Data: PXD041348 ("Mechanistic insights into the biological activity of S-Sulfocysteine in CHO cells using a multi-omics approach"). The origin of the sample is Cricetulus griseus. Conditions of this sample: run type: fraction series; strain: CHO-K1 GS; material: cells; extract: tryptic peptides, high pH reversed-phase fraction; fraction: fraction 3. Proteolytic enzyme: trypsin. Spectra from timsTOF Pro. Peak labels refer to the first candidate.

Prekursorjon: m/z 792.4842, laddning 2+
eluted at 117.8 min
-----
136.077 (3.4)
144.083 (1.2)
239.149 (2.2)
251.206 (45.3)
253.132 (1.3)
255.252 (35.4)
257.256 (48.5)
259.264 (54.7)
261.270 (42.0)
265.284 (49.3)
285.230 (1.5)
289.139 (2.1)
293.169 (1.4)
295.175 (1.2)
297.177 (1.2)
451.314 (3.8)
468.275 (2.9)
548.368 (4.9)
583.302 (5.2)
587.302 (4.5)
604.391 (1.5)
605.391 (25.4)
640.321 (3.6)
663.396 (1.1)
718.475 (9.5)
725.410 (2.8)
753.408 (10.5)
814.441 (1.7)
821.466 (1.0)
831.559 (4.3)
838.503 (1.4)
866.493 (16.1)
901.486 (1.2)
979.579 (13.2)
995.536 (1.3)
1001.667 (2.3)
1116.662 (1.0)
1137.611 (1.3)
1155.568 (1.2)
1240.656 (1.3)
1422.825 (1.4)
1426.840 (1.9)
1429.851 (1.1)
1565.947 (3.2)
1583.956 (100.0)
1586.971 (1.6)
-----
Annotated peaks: 451.314 -> y1 +K(tmtpro), 605.391 -> y3 +PG, 718.475 -> y4 +L, 831.559 -> y5 +I, 1001.667 -> y7 +GI, 468.275 -> b1 +(tmtpro)-Y, 583.302 -> b2 +D, 640.321 -> b3 +G, 753.408 -> b4 +I, 866.493 -> b5 +I, 979.579 -> b6 +L, 725.410 -> a4, 1583.956 -> precursor, 136.077 -> immonium Y
Peptide candidates:
  (tmtpro)-YDGIILPGK(tmtpro) [98%]
Calculated monoisotopic mass: 1582.9580 Da; Mass error: -2.6 ppm; Backbone bonds with an ion: 7 of 8; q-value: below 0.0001; Order not fixed by the main ion series: P7-G8